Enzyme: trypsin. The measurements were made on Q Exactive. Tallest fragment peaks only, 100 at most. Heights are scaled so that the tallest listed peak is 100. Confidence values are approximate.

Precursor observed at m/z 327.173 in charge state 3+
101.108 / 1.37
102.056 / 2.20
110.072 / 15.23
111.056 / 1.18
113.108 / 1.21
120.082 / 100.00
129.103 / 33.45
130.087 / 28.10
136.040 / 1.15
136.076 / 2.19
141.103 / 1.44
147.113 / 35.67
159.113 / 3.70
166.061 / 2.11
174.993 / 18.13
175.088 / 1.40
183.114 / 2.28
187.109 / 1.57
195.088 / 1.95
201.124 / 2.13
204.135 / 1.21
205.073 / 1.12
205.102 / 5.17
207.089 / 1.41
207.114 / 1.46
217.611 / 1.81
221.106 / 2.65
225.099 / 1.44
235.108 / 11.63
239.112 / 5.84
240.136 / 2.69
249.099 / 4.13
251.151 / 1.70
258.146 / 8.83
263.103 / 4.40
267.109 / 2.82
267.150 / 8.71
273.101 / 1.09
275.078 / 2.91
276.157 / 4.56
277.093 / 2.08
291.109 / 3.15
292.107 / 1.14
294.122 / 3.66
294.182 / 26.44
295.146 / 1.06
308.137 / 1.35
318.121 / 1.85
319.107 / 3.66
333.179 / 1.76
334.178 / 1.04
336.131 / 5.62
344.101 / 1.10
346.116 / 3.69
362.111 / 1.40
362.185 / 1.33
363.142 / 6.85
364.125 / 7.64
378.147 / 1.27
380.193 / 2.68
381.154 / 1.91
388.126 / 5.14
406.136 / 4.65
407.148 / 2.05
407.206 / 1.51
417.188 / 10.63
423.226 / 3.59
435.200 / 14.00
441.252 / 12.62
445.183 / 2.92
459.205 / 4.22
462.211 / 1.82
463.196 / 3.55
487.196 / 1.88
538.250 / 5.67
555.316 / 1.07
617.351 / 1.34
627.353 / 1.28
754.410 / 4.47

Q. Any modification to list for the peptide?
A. No modifications to list.

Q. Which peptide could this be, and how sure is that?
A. NTHSVFFK - 90%

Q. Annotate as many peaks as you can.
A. 101.108 is Imm-K; 110.072 is Imm-H; 120.082 is Imm-F; 129.103 is y1-H2O; 130.087 is y1-NH3; 147.113 is y1; 159.113 is int(SV-CO); 187.109 is int(SV); 207.089 is int(HS-H2O); 221.106 is int(TH-H2O); 225.099 is int(HS); 239.112 is int(TH); 267.150 is int(FF-CO); 294.182 is y2; 295.146 is int(FF); 334.178 is int(SVF); 336.131 is b3-NH3; 441.252 is y3; 627.353 is y5

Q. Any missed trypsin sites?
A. No site was missed.

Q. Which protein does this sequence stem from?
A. BMP family ABC transporter substrate-binding protein (FUT82_12460, A0AAE6M7N3, Treponema phagedenis), residues 141 to 148.